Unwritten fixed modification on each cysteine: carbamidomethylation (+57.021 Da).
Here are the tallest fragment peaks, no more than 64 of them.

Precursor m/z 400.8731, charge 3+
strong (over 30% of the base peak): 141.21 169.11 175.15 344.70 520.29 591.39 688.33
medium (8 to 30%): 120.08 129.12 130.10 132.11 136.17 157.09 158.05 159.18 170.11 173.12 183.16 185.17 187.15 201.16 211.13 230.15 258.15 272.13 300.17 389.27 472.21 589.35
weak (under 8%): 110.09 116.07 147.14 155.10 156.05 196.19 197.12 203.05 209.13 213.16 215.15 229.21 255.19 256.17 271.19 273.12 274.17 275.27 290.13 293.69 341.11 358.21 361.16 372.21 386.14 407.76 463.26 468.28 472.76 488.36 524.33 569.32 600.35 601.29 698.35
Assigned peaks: 175.15 -> y1; 158.05 -> y1-NH3; 230.15 -> a2; 472.21 -> y8++; 258.15 -> b2; 272.13 -> y2; 157.09 -> y1-H2O; 407.76 -> y7++; 293.69 -> y5++; 358.21 -> y6++
Possible identities:
#1 AWEVETGRPR - confident, 99%
Modifications: none
Matched intensity: 16%
From protein: Histidine kinase (AB1Y20_004526, A0AB34IZC8)
Residues: 499-508
Protein's organism: Prymnesium parvum
Observed mass: 1199.597 Da
Order not shown by the fragments: A1-W2, T6-R8

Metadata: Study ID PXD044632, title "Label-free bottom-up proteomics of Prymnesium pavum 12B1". Sample: Prymnesium parvum. The sample: strain: 12B1; material: lyophilized cell pellet; extract: tryptic peptides (urea/SDS lysate). Digestion of the proteins employed trypsin. The spectra come from Orbitrap Fusion, and fragmentation was by HCD. Expect fragment mass errors of up to 0.5 m/z.